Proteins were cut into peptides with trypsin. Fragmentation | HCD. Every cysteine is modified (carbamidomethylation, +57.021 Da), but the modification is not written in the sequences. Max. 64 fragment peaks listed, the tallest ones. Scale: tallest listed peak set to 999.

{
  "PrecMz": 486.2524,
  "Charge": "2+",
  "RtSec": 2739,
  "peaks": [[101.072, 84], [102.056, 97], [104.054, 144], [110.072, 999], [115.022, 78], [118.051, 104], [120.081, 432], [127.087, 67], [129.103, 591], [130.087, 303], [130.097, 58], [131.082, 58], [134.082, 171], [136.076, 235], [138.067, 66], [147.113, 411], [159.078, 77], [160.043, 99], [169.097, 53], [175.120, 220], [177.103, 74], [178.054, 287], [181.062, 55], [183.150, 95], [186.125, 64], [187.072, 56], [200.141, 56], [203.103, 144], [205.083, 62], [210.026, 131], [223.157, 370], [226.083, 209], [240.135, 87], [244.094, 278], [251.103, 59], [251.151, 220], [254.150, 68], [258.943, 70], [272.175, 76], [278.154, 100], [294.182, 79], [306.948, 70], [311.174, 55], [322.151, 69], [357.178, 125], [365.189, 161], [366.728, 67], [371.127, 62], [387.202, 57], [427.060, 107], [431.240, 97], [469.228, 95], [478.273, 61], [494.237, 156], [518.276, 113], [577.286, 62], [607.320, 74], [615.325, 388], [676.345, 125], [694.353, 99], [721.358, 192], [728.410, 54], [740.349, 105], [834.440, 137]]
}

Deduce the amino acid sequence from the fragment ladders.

Neutral mass 970.490 Da (precursor m/z 486.2524, 2+).

y series from the C-terminal end, starting value H2O + H+ (19.018):
y1 147.113: +128.095 = K
y2 278.154: +131.041 = M
y4 478.273: +200.119 = a gap consistent with L/I + S, or T + V
y6 721.358: +243.085 = a gap consistent with D + Q, or E + N, or G + W
y7 834.440: +113.082 = L/I
Interval from the last y ion to the full peptide (MH+): 137.06 = H

b series, read from the N-terminus, beginning at a proton (1.007):
b2 251.151: +250.144 = a gap consistent with H + L/I
b4 494.237: +243.086 = a gap consistent with D + Q, or E + N, or G + W
b5 607.320: +113.083 = L/I
b6 694.353: +87.033 = S
Interval from the last b ion to the full peptide (MH+ less H2O): 259.13 = a gap consistent with K + M

From these steps alone: HL[243.086 Da]LSMK. L stands for leucine or isoleucine, which have the same mass.

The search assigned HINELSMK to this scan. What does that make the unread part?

243.086 Da is NE, whose residues add up to 243.086.
Total: 970.491 Da calculated, 970.490 Da from the precursor.

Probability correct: 99%
Annotation: 147.113 (y1+), 278.154 (y2+), 478.273 (y4+), 721.358 (y6+), 834.440 (y7+), 251.151 (b2+), 494.237 (b4+), 607.320 (b5+), 694.353 (b6+), 129.103 (y1-H2O+), 130.087 (y1-NH3+), 676.345 (b6-H2O+), 223.157 (a2+), 357.178 (int(INE)), 102.056 (Imm-E), 104.054 (Imm-M), 110.072 (Imm-H)